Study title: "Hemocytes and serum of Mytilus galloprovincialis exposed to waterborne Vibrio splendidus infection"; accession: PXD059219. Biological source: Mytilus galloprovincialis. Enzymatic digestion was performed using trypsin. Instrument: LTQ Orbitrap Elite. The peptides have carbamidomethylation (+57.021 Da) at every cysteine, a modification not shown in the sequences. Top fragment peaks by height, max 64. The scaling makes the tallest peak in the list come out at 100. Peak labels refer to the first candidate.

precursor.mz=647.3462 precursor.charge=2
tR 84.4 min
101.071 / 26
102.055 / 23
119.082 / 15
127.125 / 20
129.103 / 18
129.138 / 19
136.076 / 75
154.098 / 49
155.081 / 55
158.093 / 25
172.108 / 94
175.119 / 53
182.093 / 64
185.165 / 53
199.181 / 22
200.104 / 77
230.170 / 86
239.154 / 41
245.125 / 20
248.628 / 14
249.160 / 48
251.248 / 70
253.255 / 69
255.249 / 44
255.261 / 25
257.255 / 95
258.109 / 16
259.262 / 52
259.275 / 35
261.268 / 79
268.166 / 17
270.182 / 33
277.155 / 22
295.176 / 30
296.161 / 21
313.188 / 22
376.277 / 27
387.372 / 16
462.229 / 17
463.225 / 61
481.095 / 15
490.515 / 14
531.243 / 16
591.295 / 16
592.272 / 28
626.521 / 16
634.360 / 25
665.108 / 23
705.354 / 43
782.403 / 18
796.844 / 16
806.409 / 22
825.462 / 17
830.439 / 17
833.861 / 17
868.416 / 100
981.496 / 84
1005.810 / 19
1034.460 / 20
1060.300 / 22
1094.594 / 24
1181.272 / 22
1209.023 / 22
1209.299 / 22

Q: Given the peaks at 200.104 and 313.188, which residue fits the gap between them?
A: A gap of 113.084 fits leucine or isoleucine (L/I), residue mass 113.084.

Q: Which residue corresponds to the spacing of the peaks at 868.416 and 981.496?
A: Here the gap is 113.080, a match for leucine or isoleucine (L/I) with its residue mass of 113.084.

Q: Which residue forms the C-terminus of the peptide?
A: The residue is arginine (R).

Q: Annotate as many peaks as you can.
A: y1 175.119, y5 463.225, y6 592.272, y7 705.354, y8 868.416, y9 981.496, y10 1094.594, b2 200.104, b3 313.188, y1-NH3 158.093, y2-NH3 245.125, b2-H2O 182.093, b3-H2O 295.176, b3-NH3 296.161, a1 101.071, a2 172.108, imm(E) 102.055, imm(Y) 136.076

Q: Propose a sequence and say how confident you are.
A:
1) QAIIYLEGGSSR	99%

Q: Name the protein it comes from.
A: Inositol-1-monophosphatase (MGAL_10B085758, A0A8B6HF76), residues 142 to 153.

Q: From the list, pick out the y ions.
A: y1, y5, y6, y7, y8, y9 and y10.